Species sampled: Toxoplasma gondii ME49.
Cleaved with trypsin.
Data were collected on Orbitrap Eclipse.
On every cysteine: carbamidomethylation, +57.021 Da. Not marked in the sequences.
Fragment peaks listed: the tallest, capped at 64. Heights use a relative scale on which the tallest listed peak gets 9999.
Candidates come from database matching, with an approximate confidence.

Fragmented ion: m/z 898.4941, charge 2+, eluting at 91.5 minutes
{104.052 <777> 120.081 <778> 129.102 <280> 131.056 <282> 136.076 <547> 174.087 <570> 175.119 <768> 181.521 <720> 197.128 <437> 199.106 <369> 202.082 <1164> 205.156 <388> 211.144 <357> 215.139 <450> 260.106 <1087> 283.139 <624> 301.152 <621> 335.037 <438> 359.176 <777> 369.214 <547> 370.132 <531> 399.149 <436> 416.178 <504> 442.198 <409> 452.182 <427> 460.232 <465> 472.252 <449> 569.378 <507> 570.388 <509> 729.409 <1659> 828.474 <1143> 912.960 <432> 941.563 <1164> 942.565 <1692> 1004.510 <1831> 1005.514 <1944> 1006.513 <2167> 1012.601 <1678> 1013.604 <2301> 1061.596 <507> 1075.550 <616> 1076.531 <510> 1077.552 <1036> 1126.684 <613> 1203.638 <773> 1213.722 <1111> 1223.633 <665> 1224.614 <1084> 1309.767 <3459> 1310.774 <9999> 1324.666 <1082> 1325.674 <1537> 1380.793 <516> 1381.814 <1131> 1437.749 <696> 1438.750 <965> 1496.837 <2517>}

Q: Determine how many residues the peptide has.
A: The peptide is 17 residues long.

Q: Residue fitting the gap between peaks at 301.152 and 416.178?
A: A residue mass of 115.027, that of aspartate (D), matches the observed gap of 115.026.

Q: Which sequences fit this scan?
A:
1. NSVDAPSLALVCPIAIR | confident, 99%

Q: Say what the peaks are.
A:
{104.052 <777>[?] 120.081 <778>[?] 129.102 <280>[?] 131.056 <282>[?] 136.076 <547>[?] 174.087 <570>[a2] 175.119 <768>[y1] 181.521 <720>[?] 197.128 <437>[?] 199.106 <369>[?] 202.082 <1164>[b2] 205.156 <388>[?] 211.144 <357>[?] 215.139 <450>[?] 260.106 <1087>[?] 283.139 <624>[b3-H2O] 301.152 <621>[b3] 335.037 <438>[?] 359.176 <777>[?] 369.214 <547>[APSL internal] 370.132 <531>[?] 399.149 <436>[b4-NH3] 416.178 <504>[b4] 442.198 <409>[?] 452.182 <427>[?] 460.232 <465>[?] 472.252 <449>[?] 569.378 <507>[y5] 570.388 <509>[?] 729.409 <1659>[y6] 828.474 <1143>[y7] 912.960 <432>[?] 941.563 <1164>[y8] 942.565 <1692>[?] 1004.510 <1831>[?] 1005.514 <1944>[?] 1006.513 <2167>[?] 1012.601 <1678>[y9] 1013.604 <2301>[?] 1061.596 <507>[?] 1075.550 <616>[?] 1076.531 <510>[?] 1077.552 <1036>[?] 1126.684 <613>[?] 1203.638 <773>[?] 1213.722 <1111>[?] 1223.633 <665>[?] 1224.614 <1084>[?] 1309.767 <3459>[y12] 1310.774 <9999>[?] 1324.666 <1082>[b13] 1325.674 <1537>[b13 isotope] 1380.793 <516>[y13] 1381.814 <1131>[?] 1437.749 <696>[b14] 1438.750 <965>[b14 isotope] 1496.837 <2517>[?]}
Apparently also in the isolation window: AGMVLTFAPVGLTTECK/2 at m/z 897.96, with 260.106: b3 | 359.176: b4 | 1004.510: y9 | 1075.550: y10